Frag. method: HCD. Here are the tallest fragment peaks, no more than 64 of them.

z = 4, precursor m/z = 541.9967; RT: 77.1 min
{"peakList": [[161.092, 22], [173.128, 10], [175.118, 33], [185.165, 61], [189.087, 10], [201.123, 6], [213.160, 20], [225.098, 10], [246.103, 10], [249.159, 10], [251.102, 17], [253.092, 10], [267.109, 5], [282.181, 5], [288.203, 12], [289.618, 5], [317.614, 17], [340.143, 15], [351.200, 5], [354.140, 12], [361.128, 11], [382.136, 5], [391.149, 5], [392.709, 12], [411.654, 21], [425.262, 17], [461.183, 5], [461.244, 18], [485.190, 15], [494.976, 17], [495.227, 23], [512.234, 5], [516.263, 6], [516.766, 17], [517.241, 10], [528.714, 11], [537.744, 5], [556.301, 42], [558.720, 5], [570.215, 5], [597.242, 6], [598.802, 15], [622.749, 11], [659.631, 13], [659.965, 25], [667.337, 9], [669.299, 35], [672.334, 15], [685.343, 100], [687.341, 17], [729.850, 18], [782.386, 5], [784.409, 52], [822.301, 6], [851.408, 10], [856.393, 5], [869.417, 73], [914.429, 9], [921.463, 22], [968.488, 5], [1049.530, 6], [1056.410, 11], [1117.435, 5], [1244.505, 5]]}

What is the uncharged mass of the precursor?
With 1.00728 as the proton mass, (m/z − 1.00728) × 4 = 2163.958 Da.

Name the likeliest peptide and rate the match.
TSHEDHDFFQHVEMHLR - very strong, 99%

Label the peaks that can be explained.
175.118 = y1; 288.203 = y2; 425.262 = y3; 556.301 = y4; 685.343 = y5; 784.409 = y6; 392.709 = y6 2+; 921.463 = y7; 461.244 = y7 2+; 1049.530 = y8; 598.802 = y9 2+; 672.334 = y10 2+; 729.850 = y11 2+; 659.631 = y15 3+; 494.976 = y15 4+; 189.087 = b2; 570.215 = b5; 354.140 = b6 2+; 822.301 = b7; 411.654 = b7 2+; 485.190 = b8 2+; 558.720 = b9 2+; 1244.505 = b10; 622.749 = b10 2+; 461.183 = b11 3+; 667.337 = y5-H2O; 516.263 = y8-H2O 2+; 161.092 = a2; 537.744 = precursor-NH3 4+; 225.098 = SH internal; 253.092 = DH internal; 267.109 = HE internal; 382.136 = HED internal; 495.227 = y15 4+ iso1; 659.965 = y15 3+ iso1